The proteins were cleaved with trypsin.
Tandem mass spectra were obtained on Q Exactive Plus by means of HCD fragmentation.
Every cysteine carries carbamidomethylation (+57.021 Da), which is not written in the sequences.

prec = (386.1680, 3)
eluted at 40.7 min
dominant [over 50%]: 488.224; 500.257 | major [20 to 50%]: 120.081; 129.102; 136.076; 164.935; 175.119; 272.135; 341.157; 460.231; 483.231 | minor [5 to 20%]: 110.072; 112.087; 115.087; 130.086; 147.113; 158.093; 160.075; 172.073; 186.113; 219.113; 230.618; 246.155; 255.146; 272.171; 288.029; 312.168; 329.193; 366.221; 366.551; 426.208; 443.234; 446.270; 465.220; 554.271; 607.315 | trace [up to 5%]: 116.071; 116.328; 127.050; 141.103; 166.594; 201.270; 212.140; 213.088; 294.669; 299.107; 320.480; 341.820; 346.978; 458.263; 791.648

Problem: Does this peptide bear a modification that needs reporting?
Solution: Yes. What should be reported: phosphorylation on S3.

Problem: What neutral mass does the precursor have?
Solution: The expression (m/z − 1.00728) × 3 evaluates to 1155.482 Da.

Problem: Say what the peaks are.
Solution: y1 (175.119); y2 (272.171); y3 (329.193); y4 (443.234); y5 (500.257); b2 (272.135); y1-NH3 (158.093); y2-NH3 (255.146); y3-NH3 (312.168); y4-NH3 (426.208); y5-NH3 (483.231); y6-NH3 (554.271); b3-H3PO4 (341.157); b4-H3PO4 (488.224); internal GN (172.073); internal FA (219.113); immonium R-NH3 (112.087); immonium F (120.081)

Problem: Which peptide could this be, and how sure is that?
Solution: RDS(+79.97)FAGNGPR
Confidence: 99%

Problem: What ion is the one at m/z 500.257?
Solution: The signal at m/z 500.257 corresponds to y5, namely the last 5 residues (GNGPR), charge 1+.

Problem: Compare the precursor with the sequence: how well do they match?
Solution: theoretical_mz=386.1680; error=-0.1 ppm.

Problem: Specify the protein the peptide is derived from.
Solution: Tumor necrosis factor receptor superfamily member 11A (TNFRSF11A, Q9Y6Q6), residues 578 to 587.